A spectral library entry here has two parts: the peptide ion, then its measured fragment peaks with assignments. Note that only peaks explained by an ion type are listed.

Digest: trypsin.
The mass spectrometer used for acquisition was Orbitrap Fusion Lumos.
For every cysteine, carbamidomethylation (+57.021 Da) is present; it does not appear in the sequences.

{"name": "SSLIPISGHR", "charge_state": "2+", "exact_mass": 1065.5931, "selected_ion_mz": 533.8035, "msms": [[175.072,0.016,"b2"],[175.119,0.060,"y1"],[183.149,0.029,"internal IP-CO"],[211.144,0.012,"internal IP"],[270.145,0.360,"b3-H2O"],[288.155,0.145,"b3"],[373.246,0.024,"a4"],[390.229,0.012,"y7++"],[401.239,0.014,"b4"],[456.231,0.067,"y4"],[569.312,0.029,"y5"],[648.357,0.016,"y6-H2O"],[649.342,0.046,"y6-NH3"],[666.366,1.000,"y6"],[779.452,0.062,"y7"]]}
P(correct): 99%

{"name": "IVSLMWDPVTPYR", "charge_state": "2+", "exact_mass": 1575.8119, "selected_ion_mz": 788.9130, "msms": [[104.052,0.029,"Imm-M"],[136.075,0.016,"Imm-Y"],[159.091,0.034,"Imm-W"],[173.128,0.046,"internal SL-CO"],[175.118,0.022,"y1"],[185.164,0.174,"a2"],[187.107,0.013,"internal VS"],[201.122,0.051,"internal SL"],[213.160,0.114,"b2"],[282.180,0.137,"b3-H2O"],[300.191,0.122,"b3"],[314.152,0.015,"internal SLM-H2O"],[332.162,0.037,"internal SLM"],[395.264,0.068,"b4-H2O"],[418.208,0.076,"y3-NH3"],[433.152,0.017,"internal MWD"],[435.232,0.099,"y3"],[519.250,0.023,"y4-NH3"],[536.282,0.038,"y4"],[715.380,0.021,"y6-NH3"],[732.402,1.000,"y6"],[847.433,0.134,"y7"],[1033.508,0.258,"y8"],[1164.536,0.076,"y9"],[1277.635,0.021,"y10"],[1364.663,0.142,"y11"]]}
P(correct): 99%